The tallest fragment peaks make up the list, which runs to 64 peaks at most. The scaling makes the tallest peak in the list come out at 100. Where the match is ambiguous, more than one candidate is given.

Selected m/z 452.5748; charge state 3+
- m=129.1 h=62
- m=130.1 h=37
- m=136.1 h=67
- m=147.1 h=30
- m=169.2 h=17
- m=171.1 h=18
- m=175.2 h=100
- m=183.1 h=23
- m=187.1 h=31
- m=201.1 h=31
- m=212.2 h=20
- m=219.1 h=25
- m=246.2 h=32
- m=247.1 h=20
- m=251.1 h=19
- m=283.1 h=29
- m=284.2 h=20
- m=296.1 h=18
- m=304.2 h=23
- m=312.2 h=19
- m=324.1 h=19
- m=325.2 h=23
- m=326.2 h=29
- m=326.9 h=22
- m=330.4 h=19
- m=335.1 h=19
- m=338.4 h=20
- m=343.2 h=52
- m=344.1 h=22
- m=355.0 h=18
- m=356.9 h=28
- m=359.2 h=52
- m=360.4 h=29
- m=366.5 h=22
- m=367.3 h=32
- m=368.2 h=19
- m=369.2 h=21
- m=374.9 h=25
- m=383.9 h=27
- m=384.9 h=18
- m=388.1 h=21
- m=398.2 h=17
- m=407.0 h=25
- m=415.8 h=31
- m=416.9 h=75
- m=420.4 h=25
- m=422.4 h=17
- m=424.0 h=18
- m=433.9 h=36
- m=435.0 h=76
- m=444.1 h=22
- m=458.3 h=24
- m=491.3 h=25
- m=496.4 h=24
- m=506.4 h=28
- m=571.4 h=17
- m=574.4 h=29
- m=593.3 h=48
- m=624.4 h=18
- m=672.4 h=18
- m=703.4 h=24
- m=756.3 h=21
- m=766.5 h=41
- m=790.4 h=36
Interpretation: M(+15.99)KVDLEQHLAR, firm
PTMs: oxidation on M1
Error: -0.1 ppm
Matched intensity: 15%
Bonds covered: 7 of 10
Source protein: Protein tweety homolog 2 (Ttyh2, Q3TH73)
Residues: 146-156
Observed mass: 1354.703 Da
Matched peaks: y1 (175.2); y2 (246.2); y3 (359.2); y7++ (433.9); y8++ (491.3); y4 (496.4); y5 (624.4)

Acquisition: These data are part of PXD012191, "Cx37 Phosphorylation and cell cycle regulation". Derived from Mus musculus. The study maps phosphorylation sites on connexin 37 that regulate growth arrest, proliferation or death. Rat insulinoma cells inducibly expressing mouse Cx37 were induced with doxycycline for 24 h, left untreated or treated with a PKC activator (phorbol ester) or a PKC inhibitor (bisindolylmaleimide), and Cx37 was immunoprecipitated for phosphosite mapping. Recorded for this sample: strain: iRin37-WT (rat insulinoma cell line); material: cells, immunoprecipitated Cx37 gel band; genotype: doxycycline-inducible wild type Cx37; time: 24 h doxycycline induction; extract: Cx37 immunoprecipitation, in-gel trypsin digest. The instrument used was Orbitrap Fusion Lumos. Fragment tolerance: 0.5 m/z.